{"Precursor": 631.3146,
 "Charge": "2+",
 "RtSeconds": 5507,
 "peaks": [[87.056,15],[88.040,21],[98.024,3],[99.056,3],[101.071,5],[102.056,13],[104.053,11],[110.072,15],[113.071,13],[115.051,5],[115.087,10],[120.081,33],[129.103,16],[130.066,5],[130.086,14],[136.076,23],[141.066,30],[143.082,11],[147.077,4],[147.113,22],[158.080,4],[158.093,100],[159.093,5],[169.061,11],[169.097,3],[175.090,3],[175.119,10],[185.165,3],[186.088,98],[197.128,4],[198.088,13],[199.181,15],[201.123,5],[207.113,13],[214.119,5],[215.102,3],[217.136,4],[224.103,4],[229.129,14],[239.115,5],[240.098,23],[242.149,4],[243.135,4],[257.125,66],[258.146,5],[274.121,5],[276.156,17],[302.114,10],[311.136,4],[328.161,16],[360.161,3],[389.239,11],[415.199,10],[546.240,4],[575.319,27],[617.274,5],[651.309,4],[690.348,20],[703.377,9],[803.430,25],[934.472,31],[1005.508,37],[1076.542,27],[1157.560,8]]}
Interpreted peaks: 147.113 = y1 +K | 276.156 = y2 +E | 389.239 = y3 +L | 575.319 = y4 +W | 690.348 = y5 +D | 803.430 = y6 +I | 934.472 = y7 +M | 1005.508 = y8 +A | 1076.542 = y9 +A | 186.088 = b2 +NA | 257.125 = b3 +A | 328.161 = b4 +A | 129.103 = y1-18 | 130.086 = y1-17 | 258.146 = y2-18 | 169.061 = b2-17 | 239.115 = b3-18 | 240.098 = b3-17 | 311.136 = b4-17 | 87.056 = a1 | 158.093 = a2 | 229.129 = a3 | 115.087 = internal-AA-28 | 143.082 = internal-AA | 214.119 = internal-AAA | 243.135 = internal-LE | 274.121 = internal-AAM | 302.114 = internal-DW | 360.161 = internal-MID | 415.199 = internal-IDW | 546.240 = internal-MIDW | 88.040 = immonium D | 102.056 = immonium E | 104.053 = immonium M | 159.093 = immonium W
Match: NAAAMIDWLEK
Reliability: very strong
Mods: none
From protein: Glyoxalase/bleomycin resistance protein/dioxygenase (Pden_3347, A1B7C6)
Species: Paracoccus denitrificans
Precursor neutral mass: 1260.615 Da
Order not fixed by the main ion series: N1-A2

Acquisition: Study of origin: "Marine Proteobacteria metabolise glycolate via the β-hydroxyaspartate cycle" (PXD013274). The sample was taken from Paracoccus denitrificans PD1222. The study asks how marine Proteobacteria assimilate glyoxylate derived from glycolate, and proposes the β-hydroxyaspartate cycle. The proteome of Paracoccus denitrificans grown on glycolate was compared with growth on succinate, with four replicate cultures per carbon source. The sample: strain: PD1222; material: cells; time: mid-exponential phase; extract: SDS lysate, tryptic peptides (SP3). The proteins were cleaved with trypsin. Mass spectrometer used: Q Exactive.